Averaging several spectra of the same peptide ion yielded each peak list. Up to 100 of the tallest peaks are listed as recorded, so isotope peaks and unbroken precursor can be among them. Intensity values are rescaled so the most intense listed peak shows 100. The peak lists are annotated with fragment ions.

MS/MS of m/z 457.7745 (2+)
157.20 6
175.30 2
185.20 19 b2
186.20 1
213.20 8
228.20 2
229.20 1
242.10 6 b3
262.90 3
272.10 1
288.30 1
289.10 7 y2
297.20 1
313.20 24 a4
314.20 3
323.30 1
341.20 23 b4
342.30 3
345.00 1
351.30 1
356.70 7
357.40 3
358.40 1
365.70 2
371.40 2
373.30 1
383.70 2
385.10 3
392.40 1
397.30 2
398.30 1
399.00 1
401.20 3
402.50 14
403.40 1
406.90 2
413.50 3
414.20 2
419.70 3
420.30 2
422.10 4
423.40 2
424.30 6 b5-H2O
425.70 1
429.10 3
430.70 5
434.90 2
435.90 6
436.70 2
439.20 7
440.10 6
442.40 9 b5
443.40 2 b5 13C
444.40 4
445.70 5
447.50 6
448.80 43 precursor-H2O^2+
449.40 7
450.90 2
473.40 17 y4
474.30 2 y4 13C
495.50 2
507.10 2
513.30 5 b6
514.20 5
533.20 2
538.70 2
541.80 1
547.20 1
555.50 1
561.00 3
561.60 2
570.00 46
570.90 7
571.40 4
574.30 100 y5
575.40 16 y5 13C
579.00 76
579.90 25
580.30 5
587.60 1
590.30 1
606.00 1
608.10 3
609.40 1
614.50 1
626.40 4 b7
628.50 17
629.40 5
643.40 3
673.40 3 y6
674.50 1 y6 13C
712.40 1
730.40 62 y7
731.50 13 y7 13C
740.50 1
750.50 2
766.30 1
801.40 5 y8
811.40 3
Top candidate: LAGVTAINR
Est. probability: 99%
Not ruled out: nothing close
Monoisotopic mass: 913.5345 Da | Cleavages seen: 7 of 8 | From protein: Serine/threonine-protein kinase tor2 (tor2, Q9Y7K2) | Residues: 62-70 | Protein's organism: Schizosaccharomyces pombe | Order not fixed by the main ion series: N8-R9

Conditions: The sample under study is from Schizosaccharomyces pombe. How were the ions fragmented? By CID. Fragment tolerance: 0.5 m/z.